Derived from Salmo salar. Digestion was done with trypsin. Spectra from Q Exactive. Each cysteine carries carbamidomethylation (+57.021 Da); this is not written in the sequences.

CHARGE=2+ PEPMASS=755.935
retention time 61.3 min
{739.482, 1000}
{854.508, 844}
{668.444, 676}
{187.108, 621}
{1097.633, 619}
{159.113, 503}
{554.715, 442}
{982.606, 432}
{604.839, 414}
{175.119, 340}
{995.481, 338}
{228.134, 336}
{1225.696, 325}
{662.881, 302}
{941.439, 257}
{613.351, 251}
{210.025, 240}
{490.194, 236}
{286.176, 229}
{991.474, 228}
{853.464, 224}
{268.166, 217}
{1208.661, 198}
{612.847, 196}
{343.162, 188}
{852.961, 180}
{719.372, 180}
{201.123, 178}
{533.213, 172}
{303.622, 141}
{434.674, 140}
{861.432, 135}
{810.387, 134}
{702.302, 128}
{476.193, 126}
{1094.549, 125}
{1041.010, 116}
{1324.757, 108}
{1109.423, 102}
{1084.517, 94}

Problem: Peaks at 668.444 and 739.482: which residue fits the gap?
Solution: A residue mass of 71.037, that of alanine (A), matches the observed gap of 71.038.

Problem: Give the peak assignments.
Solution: y1 +R 175.119, y6 668.444, y7 +A 739.482, y8 +D 854.508, y9 +K 982.606, y10 +D 1097.633, y11 +Q 1225.696, y11++ 613.351, y12 +V 1324.757, y12++ 662.881, b2 +SV 187.108, b3 +V 286.176, y11-NH3 1208.661, y11-NH3++ 604.839, b3-H2O 268.166, a2 159.113, internal VQ 228.134, internal VQD 343.162

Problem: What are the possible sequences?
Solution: SVVQDKDAPLAVLR (99%)

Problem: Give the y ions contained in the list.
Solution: y1, y6, y7, y8, y9, y10, y11 and y12.